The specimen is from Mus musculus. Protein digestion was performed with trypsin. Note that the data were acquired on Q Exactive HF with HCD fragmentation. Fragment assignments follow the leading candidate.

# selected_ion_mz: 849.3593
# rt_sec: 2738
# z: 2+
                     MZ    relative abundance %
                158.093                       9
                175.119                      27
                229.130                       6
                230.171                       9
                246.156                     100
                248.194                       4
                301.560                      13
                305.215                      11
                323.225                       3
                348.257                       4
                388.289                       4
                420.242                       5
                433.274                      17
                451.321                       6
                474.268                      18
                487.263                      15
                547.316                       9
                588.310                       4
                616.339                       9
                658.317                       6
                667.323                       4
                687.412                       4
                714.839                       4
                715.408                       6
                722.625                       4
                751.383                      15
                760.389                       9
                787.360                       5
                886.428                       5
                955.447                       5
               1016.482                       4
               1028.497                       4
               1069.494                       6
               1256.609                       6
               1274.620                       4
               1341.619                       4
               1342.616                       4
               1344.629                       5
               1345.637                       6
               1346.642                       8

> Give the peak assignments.
  175.119 y1
  246.156 y2
  474.268 y4
  433.274 b1
  547.316 b2
  158.093 y1-NH3
  229.130 y2-NH3
  658.317 y6-H3PO4
  787.360 y7-H3PO4
  886.428 y8-H3PO4
  616.339 b3-H3PO4
  715.408 b4-H3PO4
  305.215 tag ion

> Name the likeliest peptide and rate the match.
[TMTpro]-QNS[Phospho]VES[Phospho]DLDAR
P(correct): 99%
Competing matches: none close

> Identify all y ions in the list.
y1, y2 and y4.